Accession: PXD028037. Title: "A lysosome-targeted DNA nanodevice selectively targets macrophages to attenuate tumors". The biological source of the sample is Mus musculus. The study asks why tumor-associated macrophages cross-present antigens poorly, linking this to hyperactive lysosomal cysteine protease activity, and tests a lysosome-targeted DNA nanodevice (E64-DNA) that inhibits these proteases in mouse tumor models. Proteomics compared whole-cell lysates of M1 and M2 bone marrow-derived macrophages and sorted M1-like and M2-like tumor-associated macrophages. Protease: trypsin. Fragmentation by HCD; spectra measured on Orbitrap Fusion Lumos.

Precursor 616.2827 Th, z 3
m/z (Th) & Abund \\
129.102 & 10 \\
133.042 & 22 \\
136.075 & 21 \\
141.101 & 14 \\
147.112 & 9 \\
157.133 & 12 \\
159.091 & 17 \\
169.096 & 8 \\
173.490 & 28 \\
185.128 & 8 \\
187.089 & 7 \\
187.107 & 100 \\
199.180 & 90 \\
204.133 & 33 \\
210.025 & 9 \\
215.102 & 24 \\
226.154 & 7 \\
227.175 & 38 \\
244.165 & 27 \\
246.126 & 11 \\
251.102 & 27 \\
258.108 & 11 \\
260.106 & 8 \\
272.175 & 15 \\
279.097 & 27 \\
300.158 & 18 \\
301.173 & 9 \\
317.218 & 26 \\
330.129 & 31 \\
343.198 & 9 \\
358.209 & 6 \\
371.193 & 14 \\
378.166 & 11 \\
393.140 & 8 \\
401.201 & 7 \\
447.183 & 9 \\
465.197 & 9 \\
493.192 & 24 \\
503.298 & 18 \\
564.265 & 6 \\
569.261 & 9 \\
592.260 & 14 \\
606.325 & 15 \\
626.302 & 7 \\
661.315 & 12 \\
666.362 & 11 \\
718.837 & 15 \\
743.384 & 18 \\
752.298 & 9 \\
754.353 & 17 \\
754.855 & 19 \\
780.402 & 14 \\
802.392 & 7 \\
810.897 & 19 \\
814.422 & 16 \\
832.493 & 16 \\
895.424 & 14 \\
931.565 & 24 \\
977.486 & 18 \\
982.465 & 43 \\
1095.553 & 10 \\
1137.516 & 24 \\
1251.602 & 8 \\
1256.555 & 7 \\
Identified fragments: a2 (187.11); y8 (982.47); y2 (204.13); b3 (330.13); y3 (317.22); b2 (215.10); b4 (493.19); C(cam) immonium (133.04); Y immonium (136.08); y4 (503.30); W immonium (159.09); y7 (895.42); b5 (592.26); y6 (780.40); internal VDY (378.17); y5 (666.36); y9 (1095.55); y1-H2O (129.10); y1 (147.11); a4 (465.20); b6 (752.30); internal DNY (393.14); a5 (564.27)
Peptide: DVDYVC(cam)ISDNYWLGK
Match probability: 99%
PTMs: carbamidomethylation on C6
Elemental formula: C83H119N19O27S
Error: +1.0 ppm
Intensity explained: 42%
Cleavages seen: 13 of 14
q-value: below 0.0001
Source protein: Cytosolic non-specific dipeptidase (Cndp2, Q9D1A2)
Protein positions: 187-201
Observed mass: 1845.826 Da
Stretches of unproven order: D1-V2
Further peaks fit a co-eluting peptide: LILADALC(cam)YAHTFNPK [z=3] - b2 (227.18); y2 (244.17); y3 (358.21); y5 (606.33); y6 (743.38); y7 (814.42); y8 (977.49); y9 (1137.52)